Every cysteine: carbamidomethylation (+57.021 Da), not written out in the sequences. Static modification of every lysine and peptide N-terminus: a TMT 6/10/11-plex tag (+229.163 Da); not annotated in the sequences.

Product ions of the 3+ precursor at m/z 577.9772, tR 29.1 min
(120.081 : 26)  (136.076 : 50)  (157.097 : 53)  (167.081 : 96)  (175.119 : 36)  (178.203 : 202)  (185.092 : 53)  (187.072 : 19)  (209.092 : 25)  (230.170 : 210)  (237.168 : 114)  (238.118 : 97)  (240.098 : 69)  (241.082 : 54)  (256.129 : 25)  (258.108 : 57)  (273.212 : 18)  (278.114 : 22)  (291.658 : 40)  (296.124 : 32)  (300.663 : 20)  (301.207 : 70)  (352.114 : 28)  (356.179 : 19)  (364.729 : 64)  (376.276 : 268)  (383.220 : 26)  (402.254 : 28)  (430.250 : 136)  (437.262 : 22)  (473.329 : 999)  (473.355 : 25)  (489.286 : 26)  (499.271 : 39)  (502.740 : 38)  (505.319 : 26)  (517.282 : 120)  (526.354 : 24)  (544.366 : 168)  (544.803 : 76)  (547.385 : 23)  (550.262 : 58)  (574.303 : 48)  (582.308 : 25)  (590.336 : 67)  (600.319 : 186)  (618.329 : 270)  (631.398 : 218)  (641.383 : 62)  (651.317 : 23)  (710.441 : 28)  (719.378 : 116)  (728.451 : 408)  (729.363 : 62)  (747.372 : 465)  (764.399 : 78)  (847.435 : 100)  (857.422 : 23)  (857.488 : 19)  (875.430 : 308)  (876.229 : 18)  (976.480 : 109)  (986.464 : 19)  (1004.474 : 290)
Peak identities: internal PS-CO 157.097; internal PS-H2O 167.081; internal PS 185.092; tag ion 230.170; y2(2+) 237.168; internal PSA-H2O 238.118; internal EQ-H2O 240.098; internal PSA 256.129; internal EQ 258.108; a1 273.212; b1 301.207; y5(2+) 364.729; y1 376.276; a2 402.254; b2 430.250; y2 473.329; a3 489.286; b3-H2O 499.271; b3 517.282; y3-H2O 526.354; y3 544.366; a4 590.336; b4-H2O 600.319; b4 618.329; y4 631.398; y5-H2O 710.441; a5 719.378; y5 728.451; b5-H2O 729.363; b5 747.372; a6 847.435; b6-H2O 857.422; y6 857.488; b6 875.430; a7 976.480; b7-H2O 986.464; b7 1004.474
Assignment: AESTEQEPSAPK [confident, 99%]
Modified residues: only the fixed ones; Monoisotopic mass: 1730.9092 Da; Error: +0.3 ppm; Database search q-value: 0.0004; Species: Mus musculus; Neutral mass: 1730.910 Da; Order taken from the database: none

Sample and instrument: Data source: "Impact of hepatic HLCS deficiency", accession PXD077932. Taxonomy: Mus musculus. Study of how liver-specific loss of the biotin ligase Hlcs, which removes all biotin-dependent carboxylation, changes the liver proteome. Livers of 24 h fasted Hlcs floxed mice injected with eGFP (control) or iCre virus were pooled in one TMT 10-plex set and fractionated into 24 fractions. The sample: run type: fraction series; material: liver; genotype: Hlcs floxed; time: 24 h fasted; tmt mix: eGFP-injected control and iCre-injected Hlcs liver knockout; fraction: 9. The proteins were cleaved with trypsin. Instrument used: Orbitrap Fusion Lumos. Fragmentation used: HCD.